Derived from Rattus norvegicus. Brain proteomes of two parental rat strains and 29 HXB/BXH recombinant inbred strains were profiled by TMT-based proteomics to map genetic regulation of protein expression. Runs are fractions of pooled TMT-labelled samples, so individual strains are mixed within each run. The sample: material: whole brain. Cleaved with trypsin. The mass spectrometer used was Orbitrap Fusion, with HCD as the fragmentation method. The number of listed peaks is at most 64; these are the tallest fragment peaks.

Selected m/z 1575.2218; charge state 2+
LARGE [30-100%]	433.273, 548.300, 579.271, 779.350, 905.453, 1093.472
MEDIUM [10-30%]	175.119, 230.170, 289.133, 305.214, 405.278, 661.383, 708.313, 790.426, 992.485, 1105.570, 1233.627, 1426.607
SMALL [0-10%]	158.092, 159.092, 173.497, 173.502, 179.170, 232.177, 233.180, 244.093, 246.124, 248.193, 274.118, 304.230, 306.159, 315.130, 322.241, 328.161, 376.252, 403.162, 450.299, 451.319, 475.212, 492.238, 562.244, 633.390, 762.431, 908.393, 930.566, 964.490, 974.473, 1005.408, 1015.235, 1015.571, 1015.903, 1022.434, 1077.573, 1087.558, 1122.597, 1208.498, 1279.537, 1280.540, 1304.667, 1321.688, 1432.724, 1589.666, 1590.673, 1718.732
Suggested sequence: [TMTpro]-QDLEDSLQAQQYFADANEAESWMR, confident
Chemical formula: C129[13C]7H202N34[15N]2O48S
Theoretical neutral mass: 3148.4368 Da
Intensity explained: 86%
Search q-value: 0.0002
Measured neutral mass: 3148.429 Da
Order not shown by the fragments: none
Interpreted peaks:
175.119  y(1)
306.159  y(2)
492.238  y(3)
579.271  y(4)
708.313  y(5)
779.350  y(6)
908.393  y(7)
1022.434  y(8)
1093.472  y(9)
1208.498  y(10)
1279.537  y(11)
1426.607  y(12)
1589.666  y(13)
433.273  b(1)
548.300  b(2)
661.383  b(3)
790.426  b(4)
905.453  b(5)
992.485  b(6)
1105.570  b(7)
1233.627  b(8)
1304.667  b(9)
1432.724  b(10)
158.092  y(1)-NH3
289.133  y(2)-NH3
475.212  y(3)-NH3
562.244  y(4)-NH3
1005.408  y(8)-NH3
974.473  b(6)-H2O
1087.558  b(7)-H2O
405.278  a(1)
633.390  a(3)
762.431  a(4)
964.490  a(6)
1077.573  a(7)
244.093  int(NE)
246.124  int(SW-CO)
274.118  int(SW)
315.130  int(ANE)
328.161  int(QAQ)
403.162  int(ESW)
159.092  W immonium
305.214  whole tag
1280.540  y(11) iso1
1590.673  y(13) iso1